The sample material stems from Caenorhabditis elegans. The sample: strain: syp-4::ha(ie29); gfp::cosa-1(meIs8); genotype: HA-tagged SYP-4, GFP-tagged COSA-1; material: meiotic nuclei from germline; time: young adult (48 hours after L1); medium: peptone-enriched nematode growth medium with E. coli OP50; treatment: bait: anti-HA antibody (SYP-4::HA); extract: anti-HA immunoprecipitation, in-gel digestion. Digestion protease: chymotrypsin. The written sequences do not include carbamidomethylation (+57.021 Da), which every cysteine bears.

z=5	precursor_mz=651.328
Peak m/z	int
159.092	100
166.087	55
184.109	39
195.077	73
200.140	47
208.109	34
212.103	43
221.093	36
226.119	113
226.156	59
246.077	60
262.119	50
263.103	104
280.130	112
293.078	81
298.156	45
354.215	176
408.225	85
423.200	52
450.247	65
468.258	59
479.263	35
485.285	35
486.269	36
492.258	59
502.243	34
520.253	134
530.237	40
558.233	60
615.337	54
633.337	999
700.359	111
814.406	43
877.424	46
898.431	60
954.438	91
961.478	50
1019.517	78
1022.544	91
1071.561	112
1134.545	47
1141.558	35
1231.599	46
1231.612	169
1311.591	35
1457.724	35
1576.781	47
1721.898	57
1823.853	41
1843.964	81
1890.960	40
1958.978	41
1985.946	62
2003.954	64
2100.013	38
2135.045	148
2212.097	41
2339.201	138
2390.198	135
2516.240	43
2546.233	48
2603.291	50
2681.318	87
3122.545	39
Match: NPDGIHPKELEDWKDANGTIKNFPGAKNF 0.90
Theoretical neutral mass: 3251.6000 Da
Matched intensity: 51%
Bond coverage: 8 of 28
From protein: Glutamate dehydrogenase (gdh-1, Q23621)
Protein positions: 317-345
Species: Caenorhabditis elegans
Measured neutral mass: 3251.604 Da
Fragment assignments: 166.087: y1; 280.130: y2; 408.225: y3; 479.263: y4; 633.337: y6; 1022.544: y9; 1721.898: y16; 212.103: b2; 262.119: y2-H2O; 263.103: y2-NH3; 877.424: y8-NH3; 1576.781: y15-NH3; 1890.960: y17-NH3; 195.077: b2-NH3; 184.109: a2; 200.140: int AK; 226.119: int PGA; 226.156: int PK; 354.215: int PGAK; 423.200: int DGIH; 468.258: int PGAKN; 492.258: int HPKE; 520.253: int PDGIH; 159.092: imm W